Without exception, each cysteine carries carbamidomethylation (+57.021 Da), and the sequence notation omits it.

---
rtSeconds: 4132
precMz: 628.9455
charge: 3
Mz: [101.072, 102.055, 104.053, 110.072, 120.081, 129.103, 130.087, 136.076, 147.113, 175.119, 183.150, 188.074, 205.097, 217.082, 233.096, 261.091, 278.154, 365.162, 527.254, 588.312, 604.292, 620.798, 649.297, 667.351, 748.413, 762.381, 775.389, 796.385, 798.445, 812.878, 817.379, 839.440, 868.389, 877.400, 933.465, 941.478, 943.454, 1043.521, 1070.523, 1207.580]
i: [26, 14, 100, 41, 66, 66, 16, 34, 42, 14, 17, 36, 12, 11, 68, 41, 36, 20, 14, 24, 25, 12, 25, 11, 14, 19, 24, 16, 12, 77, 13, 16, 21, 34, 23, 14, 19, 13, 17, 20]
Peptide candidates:
1. MESCGIHETTFNSIMK, 0.90
Chemical formula: C78H125N21O27S3
Theoretical neutral mass: 1883.8216 Da
Precursor error: -3.7 ppm
Explained intensity: 64%
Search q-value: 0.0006
Observed mass: 1883.815 Da
Interpreted peaks: imm M at 104.053, y14++ at 812.878, a2 at 233.096, y1-H2O at 129.103, imm F at 120.081, y1 at 147.113, b2 at 261.091, imm H at 110.072, y2 at 278.154, y15++ at 877.400, y10++ at 604.292, y15-H2O++ at 868.389, y10 at 1207.580, y9 at 1070.523, y1-NH3 at 130.087, y9-NH3++ at 527.254, imm E at 102.055, y8 at 941.478, int(ES) at 217.082

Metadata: Derived from Mus musculus. The digesting enzyme was trypsin. MS/MS on Q Exactive HF-X, fragmentation by HCD.